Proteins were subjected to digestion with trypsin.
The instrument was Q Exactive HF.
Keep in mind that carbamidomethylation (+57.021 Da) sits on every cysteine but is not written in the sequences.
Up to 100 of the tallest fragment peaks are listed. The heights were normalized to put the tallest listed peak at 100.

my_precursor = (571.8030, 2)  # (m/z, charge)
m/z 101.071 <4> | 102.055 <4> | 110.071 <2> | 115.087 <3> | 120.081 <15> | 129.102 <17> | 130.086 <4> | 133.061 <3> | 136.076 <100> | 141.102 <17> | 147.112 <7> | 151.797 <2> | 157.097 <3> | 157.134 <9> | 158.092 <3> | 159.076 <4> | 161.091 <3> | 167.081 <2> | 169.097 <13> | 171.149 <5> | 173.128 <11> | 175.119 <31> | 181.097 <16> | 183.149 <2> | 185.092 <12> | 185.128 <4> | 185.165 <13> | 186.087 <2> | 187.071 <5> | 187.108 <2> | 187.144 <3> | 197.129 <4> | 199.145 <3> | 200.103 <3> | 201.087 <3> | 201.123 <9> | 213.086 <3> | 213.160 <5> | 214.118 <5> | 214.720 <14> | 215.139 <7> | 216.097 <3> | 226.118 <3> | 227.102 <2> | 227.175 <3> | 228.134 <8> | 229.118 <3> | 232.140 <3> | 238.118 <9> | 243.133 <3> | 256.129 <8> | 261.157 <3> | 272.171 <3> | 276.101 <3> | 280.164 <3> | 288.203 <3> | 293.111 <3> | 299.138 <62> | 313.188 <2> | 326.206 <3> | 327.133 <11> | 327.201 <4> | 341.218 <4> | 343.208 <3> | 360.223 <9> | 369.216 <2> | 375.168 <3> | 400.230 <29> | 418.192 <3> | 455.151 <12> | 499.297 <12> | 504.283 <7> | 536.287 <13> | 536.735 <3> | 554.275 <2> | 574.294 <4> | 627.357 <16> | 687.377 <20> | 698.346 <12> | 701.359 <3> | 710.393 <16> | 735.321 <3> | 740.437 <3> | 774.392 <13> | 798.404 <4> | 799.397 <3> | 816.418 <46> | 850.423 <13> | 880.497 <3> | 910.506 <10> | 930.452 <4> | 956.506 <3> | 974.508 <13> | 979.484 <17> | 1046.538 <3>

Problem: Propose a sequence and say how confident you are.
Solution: APSIM[Oxidation]QVPGAR (near certain)

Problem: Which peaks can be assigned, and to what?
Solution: imm. Q (101.07), a2 (141.10), y1-NH3 (158.09), b2 (169.10), y1 (175.12), int(PGA) (226.12), a3 (228.13), b3-H2O (238.12), b3 (256.13), a4 (341.22), b4 (369.22), int(M[Oxidation]QV) (375.17), y4 (400.23), y5 (499.30), y10-CH4SO++ (504.28), y10++ (536.29), y6 (627.36), y7-CH4SO (710.39), y7 (774.39), y9-CH4SO (910.51), y9-H2O (956.51), y9 (974.51)

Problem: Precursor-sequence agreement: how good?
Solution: Expected m/z 571.8030; deviation +0.1 ppm.

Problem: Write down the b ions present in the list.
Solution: b2, b3 and b4.

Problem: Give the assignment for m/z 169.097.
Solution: Peak m/z 169.097 -> b2: the first 2 residues (AP), charge 1+.

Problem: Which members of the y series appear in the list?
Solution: y1, y4, y5, y6, y7, y9 and y10.